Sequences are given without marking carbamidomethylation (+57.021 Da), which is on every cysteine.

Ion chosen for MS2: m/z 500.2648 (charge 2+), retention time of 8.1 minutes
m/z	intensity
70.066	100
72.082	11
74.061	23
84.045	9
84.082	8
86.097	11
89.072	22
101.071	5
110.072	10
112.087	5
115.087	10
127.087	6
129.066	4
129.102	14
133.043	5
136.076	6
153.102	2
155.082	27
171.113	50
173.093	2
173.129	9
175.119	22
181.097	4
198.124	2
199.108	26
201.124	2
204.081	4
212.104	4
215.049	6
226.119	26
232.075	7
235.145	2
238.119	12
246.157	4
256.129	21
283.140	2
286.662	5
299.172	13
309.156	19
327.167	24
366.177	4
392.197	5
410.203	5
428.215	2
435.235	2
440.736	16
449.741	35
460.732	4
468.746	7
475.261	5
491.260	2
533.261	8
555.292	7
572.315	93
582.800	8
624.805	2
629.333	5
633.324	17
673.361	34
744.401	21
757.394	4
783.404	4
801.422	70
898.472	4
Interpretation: TPGATPTQAR
Confidence in the match: 99%
Other possibilities: none close
Bonds covered: 8 of 9
Species: Myxococcus xanthus
Precursor neutral mass: 998.515 Da
Residues the ladder does not order: T7-Q8
Identified fragments: {"70.066": "immonium P", "74.061": "a(1)", "84.045": "immonium Q-NH3", "101.071": "immonium Q", "112.087": "immonium R-NH3", "127.087": "internal PG-CO", "129.066": "internal GA", "155.082": "internal PG", "171.113": "a(2)", "173.093": "internal AT", "175.119": "y(1)", "181.097": "b(2)-H2O", "199.108": "b(2)", "226.119": "internal PGA", "238.119": "b(3)-H2O", "246.157": "y(2)", "256.129": "b(3)", "286.662": "y(5)^2", "299.172": "a(4)", "309.156": "b(4)-H2O", "327.167": "b(4)", "410.203": "b(5)-H2O", "428.215": "b(5)", "440.736": "y(9)-H2O^2", "449.741": "y(9)^2", "475.261": "y(4)", "491.260": "precursor-H2O^2", "555.292": "y(5)-NH3", "572.315": "y(5)", "673.361": "y(6)", "744.401": "y(7)", "783.404": "y(8)-H2O", "801.422": "y(8)", "898.472": "y(9)"}

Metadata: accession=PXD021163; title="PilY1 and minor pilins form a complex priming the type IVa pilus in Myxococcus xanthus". Sample organism: Myxococcus xanthus DK 1622. Experimental condition: strain: DK1622 derivative. Digested with trypsin. Acquired on Q Exactive.